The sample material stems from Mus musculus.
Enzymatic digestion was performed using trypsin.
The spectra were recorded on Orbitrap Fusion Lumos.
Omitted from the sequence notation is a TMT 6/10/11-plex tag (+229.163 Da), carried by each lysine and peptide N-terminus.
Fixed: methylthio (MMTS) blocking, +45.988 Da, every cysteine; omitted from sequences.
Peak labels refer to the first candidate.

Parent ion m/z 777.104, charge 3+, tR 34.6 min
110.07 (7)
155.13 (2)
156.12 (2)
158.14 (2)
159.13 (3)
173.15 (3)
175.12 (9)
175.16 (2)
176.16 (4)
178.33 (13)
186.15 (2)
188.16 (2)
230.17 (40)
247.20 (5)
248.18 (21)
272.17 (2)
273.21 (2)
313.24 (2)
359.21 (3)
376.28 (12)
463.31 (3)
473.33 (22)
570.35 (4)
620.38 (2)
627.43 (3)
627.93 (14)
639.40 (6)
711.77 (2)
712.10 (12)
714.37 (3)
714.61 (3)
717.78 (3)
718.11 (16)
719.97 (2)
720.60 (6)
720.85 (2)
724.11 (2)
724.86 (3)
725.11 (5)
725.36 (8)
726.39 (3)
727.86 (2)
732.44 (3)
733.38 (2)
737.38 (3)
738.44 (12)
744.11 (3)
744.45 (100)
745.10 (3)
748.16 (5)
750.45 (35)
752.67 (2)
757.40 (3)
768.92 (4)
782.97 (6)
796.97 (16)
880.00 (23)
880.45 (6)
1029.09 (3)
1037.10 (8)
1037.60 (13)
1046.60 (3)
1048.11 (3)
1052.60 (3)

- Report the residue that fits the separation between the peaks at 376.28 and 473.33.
  Difference 97.05, in line with proline (P) (residue mass 97.05).

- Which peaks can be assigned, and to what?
  376.28 = y1 +K | 473.33 = y2 +P | 737.38 = y4 +PS(ph) | 359.21 = b1 +E | 732.44 = b6++ | 796.97 = b7++ +E | 639.40 = y4-H3PO4 | 620.38 = y7-H3PO4++ | 880.00 = b9-H3PO4++ | 744.45 = precursor-H3PO4+++ | 230.17 = intact tag

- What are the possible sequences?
  EFKENKEPS(ph)PK
Reliability: very high
Next best: -

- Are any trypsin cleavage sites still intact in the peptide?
  Missed after K3 and K6; count 2.

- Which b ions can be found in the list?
  b1, b6 and b7.